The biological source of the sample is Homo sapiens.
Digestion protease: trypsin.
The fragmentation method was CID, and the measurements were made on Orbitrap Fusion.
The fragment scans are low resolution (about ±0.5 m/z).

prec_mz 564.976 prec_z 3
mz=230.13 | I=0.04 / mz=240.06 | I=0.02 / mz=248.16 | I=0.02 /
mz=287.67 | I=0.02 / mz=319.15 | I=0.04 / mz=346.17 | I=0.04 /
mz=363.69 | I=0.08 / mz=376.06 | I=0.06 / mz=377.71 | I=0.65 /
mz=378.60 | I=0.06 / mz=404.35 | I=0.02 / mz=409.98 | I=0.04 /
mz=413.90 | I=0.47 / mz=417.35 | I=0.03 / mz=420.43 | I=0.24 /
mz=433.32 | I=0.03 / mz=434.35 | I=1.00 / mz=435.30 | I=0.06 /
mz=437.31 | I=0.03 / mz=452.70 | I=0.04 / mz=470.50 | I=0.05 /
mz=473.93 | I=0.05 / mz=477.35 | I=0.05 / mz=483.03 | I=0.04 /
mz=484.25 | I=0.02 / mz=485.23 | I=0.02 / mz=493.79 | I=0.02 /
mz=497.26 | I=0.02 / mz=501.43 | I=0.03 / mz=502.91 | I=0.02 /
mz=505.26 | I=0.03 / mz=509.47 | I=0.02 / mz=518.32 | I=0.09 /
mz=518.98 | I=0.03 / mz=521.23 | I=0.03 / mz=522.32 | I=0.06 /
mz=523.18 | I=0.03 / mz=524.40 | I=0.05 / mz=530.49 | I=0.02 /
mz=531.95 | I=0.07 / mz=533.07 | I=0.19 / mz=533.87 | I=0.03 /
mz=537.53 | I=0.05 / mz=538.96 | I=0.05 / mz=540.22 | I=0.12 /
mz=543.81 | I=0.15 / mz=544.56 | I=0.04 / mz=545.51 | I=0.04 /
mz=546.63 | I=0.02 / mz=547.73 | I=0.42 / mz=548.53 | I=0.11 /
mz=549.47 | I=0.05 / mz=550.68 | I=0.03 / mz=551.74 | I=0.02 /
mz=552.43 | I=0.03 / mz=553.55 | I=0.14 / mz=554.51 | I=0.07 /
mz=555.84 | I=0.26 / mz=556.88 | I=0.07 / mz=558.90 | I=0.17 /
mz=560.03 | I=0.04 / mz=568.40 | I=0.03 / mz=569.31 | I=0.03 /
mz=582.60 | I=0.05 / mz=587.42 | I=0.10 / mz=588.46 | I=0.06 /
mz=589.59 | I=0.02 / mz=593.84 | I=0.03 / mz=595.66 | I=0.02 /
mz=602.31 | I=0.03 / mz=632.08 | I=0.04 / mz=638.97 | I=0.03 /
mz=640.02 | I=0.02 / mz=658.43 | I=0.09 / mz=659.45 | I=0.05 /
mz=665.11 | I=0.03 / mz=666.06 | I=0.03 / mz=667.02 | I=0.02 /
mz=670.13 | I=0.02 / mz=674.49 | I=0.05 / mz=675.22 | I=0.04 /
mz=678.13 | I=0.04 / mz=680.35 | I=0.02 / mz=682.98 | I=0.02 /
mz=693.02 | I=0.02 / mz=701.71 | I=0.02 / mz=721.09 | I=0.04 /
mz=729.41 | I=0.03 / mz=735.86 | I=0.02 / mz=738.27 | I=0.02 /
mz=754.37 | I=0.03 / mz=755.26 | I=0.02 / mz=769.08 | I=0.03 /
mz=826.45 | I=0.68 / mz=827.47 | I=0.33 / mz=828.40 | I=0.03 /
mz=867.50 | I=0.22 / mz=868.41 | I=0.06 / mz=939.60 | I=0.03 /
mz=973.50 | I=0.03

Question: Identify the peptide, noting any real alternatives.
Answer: [+229.1629]-GSGHWLPAAGLAGNR
Chance of being right: 0.99

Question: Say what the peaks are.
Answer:
- b6++, 434.35
- y9+, 826.45
- b5++, 377.71
- y9++, 413.90
- y9+ iso1, 827.47
- b6+, 867.50
- a4+, 540.22
- y6+, 587.42
- y7+, 658.43
- b8++, 518.32
- b6+ iso1, 868.41
- y7+ iso1, 659.45
- b5+, 754.37
- b4+, 568.40
- y10+, 939.60
- y8+, 729.41
- y4+, 417.35
- b5+ iso1, 755.26

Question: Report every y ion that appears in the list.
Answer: y4, y6, y7, y8, y9 and y10.